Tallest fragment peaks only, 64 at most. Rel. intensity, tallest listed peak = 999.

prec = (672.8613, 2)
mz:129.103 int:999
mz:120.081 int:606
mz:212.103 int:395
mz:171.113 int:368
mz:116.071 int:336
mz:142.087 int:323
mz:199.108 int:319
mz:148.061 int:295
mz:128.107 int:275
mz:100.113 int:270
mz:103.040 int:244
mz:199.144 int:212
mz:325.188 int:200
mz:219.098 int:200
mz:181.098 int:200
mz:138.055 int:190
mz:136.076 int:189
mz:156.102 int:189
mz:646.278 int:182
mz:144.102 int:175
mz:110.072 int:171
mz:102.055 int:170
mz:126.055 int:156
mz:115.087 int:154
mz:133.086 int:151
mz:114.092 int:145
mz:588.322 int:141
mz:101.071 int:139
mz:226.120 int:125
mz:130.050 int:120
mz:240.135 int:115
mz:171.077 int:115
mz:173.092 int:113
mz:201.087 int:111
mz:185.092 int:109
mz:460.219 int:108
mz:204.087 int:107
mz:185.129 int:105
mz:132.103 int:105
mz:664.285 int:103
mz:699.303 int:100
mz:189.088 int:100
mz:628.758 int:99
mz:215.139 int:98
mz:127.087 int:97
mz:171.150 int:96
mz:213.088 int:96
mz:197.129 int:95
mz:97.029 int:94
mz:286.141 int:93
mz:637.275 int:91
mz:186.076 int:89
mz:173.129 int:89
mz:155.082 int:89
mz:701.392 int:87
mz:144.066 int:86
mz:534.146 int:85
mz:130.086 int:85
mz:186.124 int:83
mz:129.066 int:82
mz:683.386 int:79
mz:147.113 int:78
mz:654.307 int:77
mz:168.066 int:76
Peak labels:
102.055: immonium E
120.081: immonium F
130.050: y(1)-18
148.061: y(1)
171.113: a(2)
181.098: b(2)-18
199.108: b(2)
201.087: y(2)-18
219.098: y(2)
325.188: int PNL
460.219: b(4)
588.322: b(5)
683.386: b(6)-18
701.392: b(6)
Match: PTFNKITPNLAE
Confidence in the match: 0.99
Other candidates: none found
Modified residues: none
Formula: C61H97N15O19
Precursor mass error: -0.3 ppm
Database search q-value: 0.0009
Protein: Alpha-1-antitrypsin (SERPINA1, P01009)
Species: Homo sapiens
Measured neutral mass: 1343.708 Da
Order not fixed by the main ion series: P1-T2, F3-N4, T7-L10

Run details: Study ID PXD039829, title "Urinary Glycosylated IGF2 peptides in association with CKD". The biological source of the sample is Homo sapiens. Enzyme field: none; sample not digested.